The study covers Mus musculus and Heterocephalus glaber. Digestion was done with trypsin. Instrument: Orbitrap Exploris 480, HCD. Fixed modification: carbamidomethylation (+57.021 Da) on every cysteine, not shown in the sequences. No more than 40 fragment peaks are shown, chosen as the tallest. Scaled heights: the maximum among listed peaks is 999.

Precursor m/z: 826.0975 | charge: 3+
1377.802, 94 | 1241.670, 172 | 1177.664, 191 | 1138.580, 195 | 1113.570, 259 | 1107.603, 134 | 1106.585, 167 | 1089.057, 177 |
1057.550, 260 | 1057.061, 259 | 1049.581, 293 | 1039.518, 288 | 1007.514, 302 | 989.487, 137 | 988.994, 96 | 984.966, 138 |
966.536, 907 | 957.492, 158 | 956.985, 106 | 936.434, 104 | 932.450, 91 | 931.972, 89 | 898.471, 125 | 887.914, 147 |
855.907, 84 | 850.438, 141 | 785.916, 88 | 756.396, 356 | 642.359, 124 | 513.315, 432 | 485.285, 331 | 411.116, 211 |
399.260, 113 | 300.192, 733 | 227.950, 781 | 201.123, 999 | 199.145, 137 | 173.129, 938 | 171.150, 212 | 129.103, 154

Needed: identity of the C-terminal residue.
R, that is, arginine.

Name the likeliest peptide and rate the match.
SIVVTNYEESIKM[Oxidation]PINEPALGR
ID confidence: 99%

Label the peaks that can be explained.
b(2)	201.123
a(2)	173.129
y(9)	966.536
b(3)	300.192
y(5)	513.315
y(7)	756.396
y(18)-CH4SO++	1007.514
y(10)-CH4SO	1049.581
y(18)++	1039.518
y(10)	1113.570
int(VV-CO)	171.150
y(20)++	1138.580
y(11)-CH4SO	1177.664
y(19)++	1089.057
y(11)	1241.670
y(20)-CH4SO++	1106.585
y(15)++	850.438
int(VV)	199.145
y(17)++ iso1	989.487
y(6)	642.359
b(4)	399.260
y(17)++	988.994
y(16)++	931.972
y(14)++	785.916

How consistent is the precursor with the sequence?
Calculation gives m/z 826.0966, hence an error of +1.1 ppm.